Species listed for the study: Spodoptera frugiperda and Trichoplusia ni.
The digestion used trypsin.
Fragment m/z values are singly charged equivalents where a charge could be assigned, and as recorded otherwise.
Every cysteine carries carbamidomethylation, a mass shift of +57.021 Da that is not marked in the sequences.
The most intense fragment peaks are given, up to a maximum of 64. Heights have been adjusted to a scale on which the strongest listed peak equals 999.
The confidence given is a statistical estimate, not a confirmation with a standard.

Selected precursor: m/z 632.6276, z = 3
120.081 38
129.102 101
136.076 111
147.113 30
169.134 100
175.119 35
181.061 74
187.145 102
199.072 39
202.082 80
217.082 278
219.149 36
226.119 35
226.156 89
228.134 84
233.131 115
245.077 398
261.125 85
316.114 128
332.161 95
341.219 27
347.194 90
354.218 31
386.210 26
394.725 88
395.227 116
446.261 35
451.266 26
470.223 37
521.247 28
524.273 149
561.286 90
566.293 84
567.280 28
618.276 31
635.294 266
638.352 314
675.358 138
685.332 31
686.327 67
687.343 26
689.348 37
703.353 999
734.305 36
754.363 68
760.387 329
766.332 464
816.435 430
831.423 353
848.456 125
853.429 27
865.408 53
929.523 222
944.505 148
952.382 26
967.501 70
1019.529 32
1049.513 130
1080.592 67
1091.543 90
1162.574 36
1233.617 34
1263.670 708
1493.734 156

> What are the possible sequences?
DEASPYAAM[+15.9949]LAAQDVAEK [near certain, 99%]

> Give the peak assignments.
  147.113 y1 +K
  347.194 y3 +AE
  446.261 y4 +V
  561.286 y5 +D
  689.348 y6 +Q
  760.387 y7 +A
  831.423 y8 +A
  944.505 y9 +L
  1091.543 y10 +M[+15.9949]
  1162.574 y11 +A
  1233.617 y12 +A
  1493.734 y14 +PY
  245.077 b2 +DE
  316.114 b3 +A
  734.305 b7
  952.382 b9 +AM[+15.9949]
  129.102 y1-H2O
  217.082 a2
  332.161 int. PYA
  136.076 imm(Y)